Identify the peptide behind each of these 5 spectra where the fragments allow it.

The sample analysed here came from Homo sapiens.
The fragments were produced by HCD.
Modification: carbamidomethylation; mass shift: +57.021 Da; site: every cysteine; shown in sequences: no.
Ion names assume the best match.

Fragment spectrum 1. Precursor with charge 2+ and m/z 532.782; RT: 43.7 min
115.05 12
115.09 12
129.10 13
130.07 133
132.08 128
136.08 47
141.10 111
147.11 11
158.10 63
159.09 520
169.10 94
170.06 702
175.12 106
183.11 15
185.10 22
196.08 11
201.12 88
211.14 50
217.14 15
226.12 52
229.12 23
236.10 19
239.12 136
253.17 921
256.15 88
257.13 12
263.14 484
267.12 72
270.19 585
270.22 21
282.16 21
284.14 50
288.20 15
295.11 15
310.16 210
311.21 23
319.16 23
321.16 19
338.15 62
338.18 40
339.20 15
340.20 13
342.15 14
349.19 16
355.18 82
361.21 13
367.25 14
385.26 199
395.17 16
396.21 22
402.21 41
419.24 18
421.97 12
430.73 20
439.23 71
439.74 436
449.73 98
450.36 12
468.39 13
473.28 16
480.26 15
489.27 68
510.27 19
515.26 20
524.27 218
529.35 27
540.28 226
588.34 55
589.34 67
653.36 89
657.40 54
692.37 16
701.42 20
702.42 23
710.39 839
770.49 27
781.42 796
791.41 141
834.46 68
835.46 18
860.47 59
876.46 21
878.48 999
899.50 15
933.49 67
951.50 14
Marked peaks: immonium Y 136.08, int. PA-CO 141.10, immonium W 159.09, int. PA 169.10, y1 175.12, int. PAG 226.12, a2 256.15, b2 284.14, y2-NH3 321.16, y2 338.18, int. PAGL 339.20, b3 355.18, y8-H2O^2 430.73, y3 439.23, y8^2 439.74, precursor-NH3^2 524.27, y4 540.28, y5 653.36, y6-H2O 692.37, y6 710.39, y7 781.42, y8-H2O 860.47, y8 878.48
Assignment: WPAGLTTYR (confidence 99%)
Modified residues: none | Theoretical neutral mass: 1063.5451 Da | Backbone bonds with an ion: 8 of 8

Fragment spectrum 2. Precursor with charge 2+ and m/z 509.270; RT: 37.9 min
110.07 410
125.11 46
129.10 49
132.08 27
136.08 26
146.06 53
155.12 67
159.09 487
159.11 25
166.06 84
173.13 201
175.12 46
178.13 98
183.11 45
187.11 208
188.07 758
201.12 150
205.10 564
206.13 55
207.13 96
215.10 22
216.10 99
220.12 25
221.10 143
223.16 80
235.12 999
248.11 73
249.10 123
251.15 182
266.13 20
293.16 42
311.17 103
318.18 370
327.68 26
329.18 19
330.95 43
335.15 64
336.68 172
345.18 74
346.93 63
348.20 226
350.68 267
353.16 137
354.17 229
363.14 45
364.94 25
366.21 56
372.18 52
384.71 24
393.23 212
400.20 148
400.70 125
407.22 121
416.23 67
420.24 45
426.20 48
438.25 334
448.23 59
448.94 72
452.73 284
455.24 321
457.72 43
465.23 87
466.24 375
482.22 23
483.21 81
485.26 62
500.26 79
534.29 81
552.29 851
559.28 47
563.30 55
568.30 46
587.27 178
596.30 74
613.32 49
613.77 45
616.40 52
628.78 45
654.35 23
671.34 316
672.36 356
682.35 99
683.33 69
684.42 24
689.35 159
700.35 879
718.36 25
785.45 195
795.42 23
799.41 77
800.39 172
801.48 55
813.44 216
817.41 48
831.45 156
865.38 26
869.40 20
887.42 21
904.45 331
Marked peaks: immonium H 110.07, immonium W 159.09, a2 173.13, b2-H2O 183.11, b2 201.12, y1 205.10, int. HP-CO 207.13, int. SQ 216.10, int. HL-CO 223.16, int. HP 235.12, int. HL 251.15, int. QH 266.13, b3-H2O 311.17, y2 318.18, b3 329.18, int. SQH-H2O 335.15, y5^2 345.18, int. PHL 348.20, b6^2 350.68, int. SQH 353.16, int. HPH 372.18, y6-NH3^2 400.70, b7^2 407.22, a4 438.25, b4-H2O 448.23, y7^2 452.73, y3 455.24, b4 466.24, int. HPHL 485.26, precursor-H2O^2 500.26, y4-H2O 534.29, y4 552.29, b5 563.30, a6 672.36, b6-H2O 682.35, b6-NH3 683.33, y5 689.35, b6 700.35, a7 785.45, b7-H2O 795.42, y6-NH3 800.39, b7 813.44, y6 817.41, y7-NH3 887.42, y7 904.45
Assignment: LSQHPHLW (confidence 99%)
Modified residues: none | Theoretical neutral mass: 1016.5192 Da | Backbone bonds with an ion: 7 of 7

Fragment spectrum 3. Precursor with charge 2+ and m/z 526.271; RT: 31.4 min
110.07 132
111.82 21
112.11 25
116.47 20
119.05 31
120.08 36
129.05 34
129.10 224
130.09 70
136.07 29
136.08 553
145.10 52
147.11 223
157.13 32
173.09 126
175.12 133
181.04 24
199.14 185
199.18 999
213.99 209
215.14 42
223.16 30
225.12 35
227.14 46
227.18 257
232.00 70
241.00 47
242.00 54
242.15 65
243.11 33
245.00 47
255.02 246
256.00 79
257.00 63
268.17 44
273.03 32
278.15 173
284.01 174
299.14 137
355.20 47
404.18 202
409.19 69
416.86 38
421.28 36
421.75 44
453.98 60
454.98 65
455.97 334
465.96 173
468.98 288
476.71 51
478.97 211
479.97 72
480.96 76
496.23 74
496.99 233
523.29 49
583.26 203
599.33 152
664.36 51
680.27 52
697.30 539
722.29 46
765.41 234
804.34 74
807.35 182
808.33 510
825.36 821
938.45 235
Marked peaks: y1-H2O 129.10, y1-NH3 130.09, y1 147.11, a2 199.18, b2 227.18, int. LQ 242.15, int. QN 243.11, y2 278.15, y7-H2O^2 404.18, y3 409.19, y4 496.23, y5 583.26, y6-NH3 680.27, y6 697.30, y7-H2O 807.35, y7-NH3 808.33, y7 825.36, y8 938.45
Assignment: LLQNSSMMK (confidence 99%)
Modified residues: none | Theoretical neutral mass: 1050.5202 Da | Backbone bonds with an ion: 8 of 8

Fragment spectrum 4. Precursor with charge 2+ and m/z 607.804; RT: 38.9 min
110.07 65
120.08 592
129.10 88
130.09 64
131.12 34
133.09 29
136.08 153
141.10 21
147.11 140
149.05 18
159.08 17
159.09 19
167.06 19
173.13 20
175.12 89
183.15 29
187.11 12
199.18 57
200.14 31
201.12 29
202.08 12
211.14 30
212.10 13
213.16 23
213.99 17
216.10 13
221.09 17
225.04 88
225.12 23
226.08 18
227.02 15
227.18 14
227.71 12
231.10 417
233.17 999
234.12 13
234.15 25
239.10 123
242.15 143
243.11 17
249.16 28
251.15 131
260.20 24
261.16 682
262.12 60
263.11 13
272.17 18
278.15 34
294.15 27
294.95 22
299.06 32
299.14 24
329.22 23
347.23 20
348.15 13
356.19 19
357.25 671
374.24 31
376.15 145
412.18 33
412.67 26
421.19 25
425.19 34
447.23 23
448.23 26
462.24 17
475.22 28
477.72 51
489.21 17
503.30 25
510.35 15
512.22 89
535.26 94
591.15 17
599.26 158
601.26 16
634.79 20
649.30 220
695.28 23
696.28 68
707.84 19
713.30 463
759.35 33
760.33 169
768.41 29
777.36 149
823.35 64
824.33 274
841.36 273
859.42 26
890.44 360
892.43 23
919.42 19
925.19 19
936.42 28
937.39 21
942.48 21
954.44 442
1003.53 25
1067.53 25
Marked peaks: immonium F 120.08, y1-H2O 129.10, y1-NH3 130.09, y1 147.11, int. LL-CO 199.18, int. NS 202.08, int. LL 227.18, a2 233.17, int. LQ 242.15, int. QN 243.11, b2 261.16, y2 278.15, int. LQN 356.19, b3 374.24, y7-H2O^2 412.18, y7-NH3^2 412.67, y3 425.19, y4-CH4SO 448.23, y8^2 477.72, y4 512.22, y5-CH4SO 535.26, y5 599.26, y6-CH4SO 649.30, y6-H2O 695.28, y6-NH3 696.28, y6 713.30, y7-CH4SO 777.36, y7-H2O 823.35, y7-NH3 824.33, y7 841.36, y8-CH4SO 890.44, y8 954.44, y9-CH4SO 1003.53, y9 1067.53
Assignment: FLLQNSSM(ox)MK (confidence 65%); alternatively FLLQNSSMM(ox)K (confidence 35%)

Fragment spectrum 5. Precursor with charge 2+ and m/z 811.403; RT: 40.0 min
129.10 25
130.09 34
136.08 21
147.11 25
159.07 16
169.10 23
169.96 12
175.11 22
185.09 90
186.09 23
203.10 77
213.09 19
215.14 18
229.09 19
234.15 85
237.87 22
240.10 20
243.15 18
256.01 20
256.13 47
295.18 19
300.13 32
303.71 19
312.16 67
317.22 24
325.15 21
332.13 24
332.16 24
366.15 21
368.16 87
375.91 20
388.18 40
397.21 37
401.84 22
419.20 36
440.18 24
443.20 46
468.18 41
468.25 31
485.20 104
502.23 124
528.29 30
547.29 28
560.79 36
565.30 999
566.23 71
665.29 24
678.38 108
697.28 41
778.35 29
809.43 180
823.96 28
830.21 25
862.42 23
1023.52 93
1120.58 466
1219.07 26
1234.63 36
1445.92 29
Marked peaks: y1-H2O 129.10, y1-NH3 130.09, immonium Y 136.08, y1 147.11, int. PA 169.10, a2 175.11, b2-H2O 185.09, int. AN 186.09, b2 203.10, int. PD 213.09, int. NN 229.09, y2 234.15, b3-H2O 256.13, int. ANN 300.13, int. PDV 312.16, int. PAY 332.16, b4 388.18, y3 397.21, int. PAYS 419.20, int. PDVM 443.20, y4 468.25, b5-NH3 485.20, b5 502.23, y5-H2O 547.29, y10^2 560.79, y5 565.30, y6 678.38, b7-NH3 697.28, y7 809.43, y9 1023.52, y10 1120.58, y11 1234.63
Assignment: TTANNPDVMIPAYSK (confidence 99%)
Modified residues: none | Theoretical neutral mass: 1620.7818 Da | Backbone bonds with an ion: 11 of 14